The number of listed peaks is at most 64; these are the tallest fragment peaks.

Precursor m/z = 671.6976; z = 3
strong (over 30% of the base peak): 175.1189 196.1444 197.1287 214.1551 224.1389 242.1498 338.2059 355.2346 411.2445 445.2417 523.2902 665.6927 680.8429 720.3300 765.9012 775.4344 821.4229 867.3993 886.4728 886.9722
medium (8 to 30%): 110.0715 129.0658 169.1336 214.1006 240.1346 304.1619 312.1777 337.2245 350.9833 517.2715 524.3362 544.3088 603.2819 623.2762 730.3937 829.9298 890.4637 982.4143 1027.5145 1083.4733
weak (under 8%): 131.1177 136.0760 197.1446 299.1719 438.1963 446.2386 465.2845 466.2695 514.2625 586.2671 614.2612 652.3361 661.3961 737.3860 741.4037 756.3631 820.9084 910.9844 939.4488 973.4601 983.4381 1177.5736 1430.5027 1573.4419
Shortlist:
- QILQGLGYLHDNHIVHR [confident]
Chemical formula: C90H141N29O24
Explained intensity: 65%
Backbone bonds with an ion: 14 of 16
Observed mass: 2012.071 Da
Order not shown by the fragments: Q1-I2, Y8-L9
Interpreted peaks: 175.1189 [y1] | 312.1777 [y2] | 411.2445 [y3] | 524.3362 [y4] | 661.3961 [y5] | 775.4344 [y6] | 890.4637 [y7] | 1027.5145 [y8] | 514.2625 [y8^2] | 652.3361 [y10^2] | 680.8429 [y11^2] | 737.3860 [y12^2] | 765.9012 [y13^2] | 829.9298 [y14^2] | 886.4728 [y15^2] | 242.1498 [b2] | 355.2346 [b3] | 821.4229 [y14-NH3^2] | 224.1389 [b2-H2O] | 337.2245 [b3-H2O] | 338.2059 [b3-NH3] | 465.2845 [b4-H2O] | 466.2695 [b4-NH3] | 523.2902 [b5-NH3] | 910.9844 [b16-H2O^2] | 214.1551 [a2] | 665.6927 [prec-H2O^3] | 299.1719 [internal LQG] | 110.0715 [immonium H] | 136.0760 [immonium Y] | 886.9722 [y15^2 iso1]

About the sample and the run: The sample material stems from Homo sapiens. Digestion protease: trypsin. Fragmentation used: HCD.